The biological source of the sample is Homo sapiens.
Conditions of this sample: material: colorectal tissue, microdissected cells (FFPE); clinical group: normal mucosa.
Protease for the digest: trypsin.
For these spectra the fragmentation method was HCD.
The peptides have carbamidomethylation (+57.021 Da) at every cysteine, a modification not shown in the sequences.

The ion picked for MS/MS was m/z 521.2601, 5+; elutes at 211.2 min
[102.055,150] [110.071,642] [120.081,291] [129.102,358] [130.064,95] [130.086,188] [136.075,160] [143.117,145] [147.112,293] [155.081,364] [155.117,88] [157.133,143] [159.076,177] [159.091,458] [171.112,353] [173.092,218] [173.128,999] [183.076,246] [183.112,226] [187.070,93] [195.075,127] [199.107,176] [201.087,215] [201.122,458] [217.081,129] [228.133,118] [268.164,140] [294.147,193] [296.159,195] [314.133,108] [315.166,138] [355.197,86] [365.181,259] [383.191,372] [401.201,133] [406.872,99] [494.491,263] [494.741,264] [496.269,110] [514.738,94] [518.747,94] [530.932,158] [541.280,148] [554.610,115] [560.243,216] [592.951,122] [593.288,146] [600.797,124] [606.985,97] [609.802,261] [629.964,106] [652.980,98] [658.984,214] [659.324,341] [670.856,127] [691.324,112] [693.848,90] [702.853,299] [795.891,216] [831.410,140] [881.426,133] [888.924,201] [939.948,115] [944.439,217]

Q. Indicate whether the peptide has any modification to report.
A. Yes, the peptide bears oxidation on M22.

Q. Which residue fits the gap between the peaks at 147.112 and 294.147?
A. Gap of 147.035 observed, consistent with residue mass 147.035 for methionine (M) with oxidation.

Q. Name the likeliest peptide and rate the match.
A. EALSINPTDAWSVHTVAHIHEM(ox)K, probability 0.99

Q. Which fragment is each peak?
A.
- 147.112: y1
- 294.147: y2
- 560.243: y4
- 881.426: y7
- 609.802: y10++
- 406.872: y10+++
- 702.853: y12++
- 795.891: y13++
- 530.932: y13+++
- 831.410: y14++
- 554.610: y14+++
- 888.924: y15++
- 592.951: y15+++
- 658.984: y17+++
- 201.087: b2
- 401.201: b4
- 129.102: y1-H2O
- 130.086: y1-NH3
- 600.797: y10-H2O++
- 670.856: y12-CH4SO++
- 693.848: y12-H2O++
- 183.076: b2-H2O
- 296.159: b3-H2O
- 383.191: b4-H2O
- 496.269: b5-H2O
- 102.055: a1
- 173.092: a2
- 143.117: internal VA-CO
- 159.076: internal DA-CO
- 171.112: internal VA
- 173.128: internal LS-CO
- 183.112: internal LS-H2O
- 187.070: internal DA
- 199.107: internal PT
- 201.122: internal LS
- 217.081: internal TD
- 228.133: internal IN
- 314.133: internal PTD
- 315.166: internal SIN
- 110.071: immonium H
- 159.091: immonium W
- 593.288: y15+++ isotope
- 659.324: y17+++ isotope

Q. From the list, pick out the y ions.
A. y1, y2, y4, y7, y10, y12, y13, y14, y15 and y17.

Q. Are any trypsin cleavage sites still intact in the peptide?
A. No missed sites.